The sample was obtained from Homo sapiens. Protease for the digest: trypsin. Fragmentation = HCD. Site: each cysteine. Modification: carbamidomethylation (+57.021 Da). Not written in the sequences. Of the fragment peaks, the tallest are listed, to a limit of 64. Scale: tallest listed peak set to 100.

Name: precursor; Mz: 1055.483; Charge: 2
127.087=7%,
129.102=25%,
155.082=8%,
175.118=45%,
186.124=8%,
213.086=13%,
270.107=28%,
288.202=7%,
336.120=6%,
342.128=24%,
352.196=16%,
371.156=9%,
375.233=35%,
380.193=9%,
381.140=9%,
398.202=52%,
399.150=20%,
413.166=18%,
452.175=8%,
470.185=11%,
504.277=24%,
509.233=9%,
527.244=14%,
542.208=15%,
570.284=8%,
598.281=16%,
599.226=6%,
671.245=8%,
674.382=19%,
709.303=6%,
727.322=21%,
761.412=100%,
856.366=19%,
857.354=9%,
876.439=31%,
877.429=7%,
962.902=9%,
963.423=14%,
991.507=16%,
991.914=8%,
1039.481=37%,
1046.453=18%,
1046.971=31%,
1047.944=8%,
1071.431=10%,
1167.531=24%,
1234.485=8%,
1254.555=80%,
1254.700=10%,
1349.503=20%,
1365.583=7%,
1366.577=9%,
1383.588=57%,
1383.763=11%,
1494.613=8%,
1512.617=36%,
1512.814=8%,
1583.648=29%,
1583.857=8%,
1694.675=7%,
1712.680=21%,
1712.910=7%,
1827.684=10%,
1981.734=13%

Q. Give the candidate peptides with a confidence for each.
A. KGPDEAEESQYDSGIESLR
Estimated probability: 0.99

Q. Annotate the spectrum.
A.
175.12	y1
186.12	b2
270.11	GPD internal
288.20	y2
342.13	PDE internal
375.23	y3
380.19	b4-H2O
398.20	b4
399.15	GPDE internal
413.17	PDEA internal
504.28	y4
509.23	b5-H2O
527.24	b5
542.21	PDEAE internal
570.28	a6
598.28	b6
674.38	y6
727.32	b7
761.41	y7
856.37	b8
876.44	y8
1046.97	precursor-NH3^2

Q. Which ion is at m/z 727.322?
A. Ion: b7. m/z: 727.322. Corresponds to the first 7 residues (KGPDEAE), charge 1+.

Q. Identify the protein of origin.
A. NF-kappa-B inhibitor epsilon (NFKBIE, O00221), residues 145 to 163.

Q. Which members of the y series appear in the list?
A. y1, y2, y3, y4, y6, y7 and y8.